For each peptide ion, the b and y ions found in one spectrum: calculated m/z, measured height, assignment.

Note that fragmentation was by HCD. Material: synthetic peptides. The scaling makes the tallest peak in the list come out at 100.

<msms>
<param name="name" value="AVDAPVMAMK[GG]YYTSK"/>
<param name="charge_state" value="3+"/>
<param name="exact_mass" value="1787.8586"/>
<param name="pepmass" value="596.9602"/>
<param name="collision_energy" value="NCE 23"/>
<masses>147.113 171.113 234.145 286.140 335.193 357.177 452.232 498.256 517.752 618.791 661.319 716.852 752.370 755.376 809.884 859.418 903.457 1034.498 1105.535 1236.575</masses>
<heights>2 20 2 8 3 3 1 3 1 2 4 46 13 2 100 4 3 5 5 3</heights>
<label>"y1+" "b2+" "y2+" "b3+" "y3+" "b4+" "y6++" "y4+" "y7++" "y9++" "y5+" "y11++" "y12++" "b8+" "y13++" "y14++" "y6+" "y7+" "y8+" "y9+"</label>
</msms>

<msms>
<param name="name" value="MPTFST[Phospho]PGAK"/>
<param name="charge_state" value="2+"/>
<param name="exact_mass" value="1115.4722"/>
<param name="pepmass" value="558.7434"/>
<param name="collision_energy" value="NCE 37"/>
<masses>147.113 218.150 275.171 330.148 372.224 493.223 640.270 787.339 888.386 985.439</masses>
<heights>30 8 9 11 100 8 8 17 18 6</heights>
<label>"y1+" "y2+" "y3+" "b3+" "y4+" "y9++" "y6+" "y7+" "y8+" "y9+"</label>
</msms>

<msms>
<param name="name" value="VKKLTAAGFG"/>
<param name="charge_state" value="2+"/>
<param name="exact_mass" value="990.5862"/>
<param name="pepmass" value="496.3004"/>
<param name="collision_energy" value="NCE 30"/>
<masses>223.108 228.171 280.129 321.221 351.166 356.266 356.739 385.250 422.203 446.766 458.784 469.350 523.251 636.335 641.434 712.472 764.430 769.493 892.525 916.561</masses>
<heights>100 24 24 2 13 6 5 16 10 29 44 19 10 5 17 36 60 84 17 2</heights>
<label>"y2+" "b2+" "y3+" "b6++" "y4+" "b3+" "b7++" "b8++" "y5+" "y9++" "b9++" "b4+" "y6+" "y7+" "b6+" "b7+" "y8+" "b8+" "y9+" "b9+"</label>
</msms>

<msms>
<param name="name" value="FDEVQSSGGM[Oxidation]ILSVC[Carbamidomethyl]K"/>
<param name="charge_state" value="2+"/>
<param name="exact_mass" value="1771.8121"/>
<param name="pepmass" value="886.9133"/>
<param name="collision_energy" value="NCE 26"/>
<masses>147.113 263.103 307.143 392.145 406.212 491.214 493.244 606.328 619.272 641.810 691.344 706.304 719.412 923.469 980.490 1054.415 1067.522 1154.554 1167.499 1280.583 1282.613 1381.681</masses>
<heights>7 38 45 82 22 42 65 24 19 12 4 11 16 16 47 3 54 100 8 7 57 4</heights>
<label>"y1+" "b2+" "y2+" "b3+" "y3+" "b4+" "y4+" "y5+" "b5+" "y12++" "y13++" "b6+" "y6+" "y8+" "y9+" "b10+" "y10+" "y11+" "b11+" "b12+" "y12+" "y13+"</label>
</msms>

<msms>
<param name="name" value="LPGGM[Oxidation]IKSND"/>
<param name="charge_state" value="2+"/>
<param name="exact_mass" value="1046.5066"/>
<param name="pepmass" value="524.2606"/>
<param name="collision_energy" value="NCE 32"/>
<masses>211.144 248.088 335.120 463.215 467.719 472.222 576.299 585.307 780.356 837.377 934.430</masses>
<heights>4 2 1 8 100 6 2 2 2 20 8</heights>
<label>"b2+" "y2+" "y3+" "y4+" "y9++" "b5+" "y5+" "b6+" "y7+" "y8+" "y9+"</label>
</msms>

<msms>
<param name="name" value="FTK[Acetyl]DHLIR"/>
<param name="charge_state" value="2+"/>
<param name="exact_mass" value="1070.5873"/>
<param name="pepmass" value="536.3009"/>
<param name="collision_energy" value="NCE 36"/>
<masses>175.119 249.123 269.677 288.203 327.190 401.287 412.243 419.229 462.767 538.346 653.373 671.315 784.399 823.478 924.526</masses>
<heights>45 10 8 27 5 30 40 2 60 100 79 6 5 76 35</heights>
<label>"y1+" "b2+" "y4++" "y2+" "y5++" "y3+" "y6++" "b3+" "y7++" "y4+" "y5+" "b5+" "b6+" "y6+" "y7+"</label>
</msms>